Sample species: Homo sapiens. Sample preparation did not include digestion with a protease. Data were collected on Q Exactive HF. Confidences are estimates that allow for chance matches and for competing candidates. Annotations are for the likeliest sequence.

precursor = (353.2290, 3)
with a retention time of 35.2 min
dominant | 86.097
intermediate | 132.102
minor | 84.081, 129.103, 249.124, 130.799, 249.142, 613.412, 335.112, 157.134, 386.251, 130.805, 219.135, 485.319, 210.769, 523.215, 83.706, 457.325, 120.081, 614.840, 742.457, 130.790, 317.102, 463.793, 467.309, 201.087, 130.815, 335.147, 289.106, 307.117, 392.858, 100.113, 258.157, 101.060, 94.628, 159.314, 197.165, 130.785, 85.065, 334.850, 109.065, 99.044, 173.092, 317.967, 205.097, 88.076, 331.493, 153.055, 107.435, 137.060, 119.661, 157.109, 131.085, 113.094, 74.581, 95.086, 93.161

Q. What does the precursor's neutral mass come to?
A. Applying (m/z − 1.00728) × 3 yields 1056.665 Da.

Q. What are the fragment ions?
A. 132.10 y1 +L, 258.16 b2 +RT, 386.25 b3 +K, 485.32 b4 +V, 613.41 b5 +K, 742.46 b6 +E, 463.79 b8^2 +AL, 467.31 b4-H2O, 457.33 a4, 173.09 int(EA-CO), 201.09 int(EA), 84.08 imm(K-NH3), 86.10 imm(L/I)

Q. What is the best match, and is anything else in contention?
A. RTKVKEALL
Match probability: 0.99
Not ruled out: none

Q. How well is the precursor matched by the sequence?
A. The calculated m/z is 353.2291, so the error is -0.3 ppm.